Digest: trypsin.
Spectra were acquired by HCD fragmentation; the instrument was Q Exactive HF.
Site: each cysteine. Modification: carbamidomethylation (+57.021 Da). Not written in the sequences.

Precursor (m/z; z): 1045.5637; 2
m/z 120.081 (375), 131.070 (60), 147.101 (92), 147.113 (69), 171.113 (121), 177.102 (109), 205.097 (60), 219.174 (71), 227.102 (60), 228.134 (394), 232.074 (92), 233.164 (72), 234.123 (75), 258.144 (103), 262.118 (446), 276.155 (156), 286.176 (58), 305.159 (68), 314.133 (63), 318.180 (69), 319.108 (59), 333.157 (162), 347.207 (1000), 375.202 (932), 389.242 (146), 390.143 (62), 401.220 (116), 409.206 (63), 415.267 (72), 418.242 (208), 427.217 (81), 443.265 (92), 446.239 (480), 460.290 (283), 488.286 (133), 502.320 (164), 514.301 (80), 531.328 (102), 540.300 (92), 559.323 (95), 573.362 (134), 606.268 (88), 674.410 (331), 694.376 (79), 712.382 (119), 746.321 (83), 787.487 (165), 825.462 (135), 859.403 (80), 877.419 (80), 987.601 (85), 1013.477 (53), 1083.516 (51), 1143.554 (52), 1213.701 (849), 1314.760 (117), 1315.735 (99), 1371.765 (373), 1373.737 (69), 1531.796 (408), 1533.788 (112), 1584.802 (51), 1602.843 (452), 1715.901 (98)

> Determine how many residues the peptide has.
Length: 20 residues.

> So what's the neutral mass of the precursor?
2089.113 Da, found by subtracting 1.00728 from the m/z and multiplying the difference by 2.

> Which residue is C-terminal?
Lysine, symbol K.

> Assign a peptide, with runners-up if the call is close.
IGGFIACGTPESIITALIEK, probability 0.99

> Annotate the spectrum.
ion	m/z
Imm-F	120.08
y1	147.11
b2	171.11
internal GF-CO	177.10
internal GF	205.10
internal PE	227.10
b3	228.13
internal AC	232.07
y2-H2O	258.14
internal GGF	262.12
y2	276.16
internal ITA	286.18
internal PES	314.13
internal GFI	318.18
internal CGT	319.11
a4	347.21
b4	375.20
y3	389.24
internal ACGT	390.14
internal PESI	427.22
a5	460.29
b5	488.29
y4	502.32
a6	531.33
internal PESII	540.30
b6	559.32
y5	573.36
y6	674.41
y7	787.49
b9-H2O	859.40
b9	877.42
y9	987.60
y11	1213.70
y12	1314.76
y13	1371.77
y14	1531.80
y15-H2O	1584.80
y15	1602.84
y16	1715.90